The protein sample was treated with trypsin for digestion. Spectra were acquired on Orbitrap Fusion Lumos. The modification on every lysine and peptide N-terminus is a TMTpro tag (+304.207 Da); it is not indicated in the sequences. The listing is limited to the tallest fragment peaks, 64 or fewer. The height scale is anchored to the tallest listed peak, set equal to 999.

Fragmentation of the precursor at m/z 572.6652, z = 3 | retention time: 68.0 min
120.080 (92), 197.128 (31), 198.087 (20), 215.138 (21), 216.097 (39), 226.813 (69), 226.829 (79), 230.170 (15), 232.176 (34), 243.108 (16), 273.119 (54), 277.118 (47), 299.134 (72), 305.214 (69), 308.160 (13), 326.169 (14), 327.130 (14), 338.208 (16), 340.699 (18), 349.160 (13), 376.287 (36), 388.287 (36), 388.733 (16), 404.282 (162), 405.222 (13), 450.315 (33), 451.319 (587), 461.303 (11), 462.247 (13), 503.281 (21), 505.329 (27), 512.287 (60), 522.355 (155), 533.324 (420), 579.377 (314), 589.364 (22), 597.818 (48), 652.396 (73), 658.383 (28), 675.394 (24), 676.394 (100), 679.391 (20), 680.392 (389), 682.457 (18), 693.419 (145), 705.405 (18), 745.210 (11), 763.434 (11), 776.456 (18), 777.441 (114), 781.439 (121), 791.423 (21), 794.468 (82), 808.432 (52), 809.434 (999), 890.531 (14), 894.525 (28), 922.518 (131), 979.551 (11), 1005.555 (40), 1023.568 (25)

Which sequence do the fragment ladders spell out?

The precursor m/z of 572.6652 at charge 3+ translates to a neutral mass of 1714.974 Da.

Here is the y series, read from the C-terminus and starting from water plus a proton (19.018):
y1 451.319: +432.301 = K(+304.21)
y2 522.355: +71.036 = A
y3 579.377: +57.022 = G
y4 693.419: +114.042 = N
y5 794.468: +101.049 = T
From the final y ion to the whole peptide (MH+): 921.51 = a stretch that the mass alone does not identify

b ladder from the N-terminus, baseline proton = 1.007:
b1 404.282: +403.275 = V with the terminal +304.21
b2 533.324: +129.042 = E
b3 680.392: +147.068 = F
b4 809.434: +129.042 = E
b5 922.518: +113.084 = L/I
b6 1023.568: +101.050 = T

VEFEITNGAK is the matched peptide, and its calculated mass is 1714.975 Da. The ladders do not distinguish L from I.

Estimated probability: 99%
Annotation:
mz,ion
120.080,imm(F)
197.128,internal IT-H2O
198.087,internal TN-H2O
215.138,internal IT
216.097,internal TN
243.108,internal NGA
273.119,internal TNG
277.118,internal EF
305.214,tag ion
376.287,a1
388.733,y5-H2O++
404.282,b1
451.319,y1
505.329,a2
522.355,y2
533.324,b2
579.377,y3
652.396,a3
676.394,y4-NH3
680.392,b3
693.419,y4
776.456,y5-H2O
777.441,y5-NH3
781.439,a4
791.423,b4-H2O
794.468,y5
809.434,b4
890.531,y6-NH3
894.525,a5
922.518,b5
1005.555,b6-H2O
1023.568,b6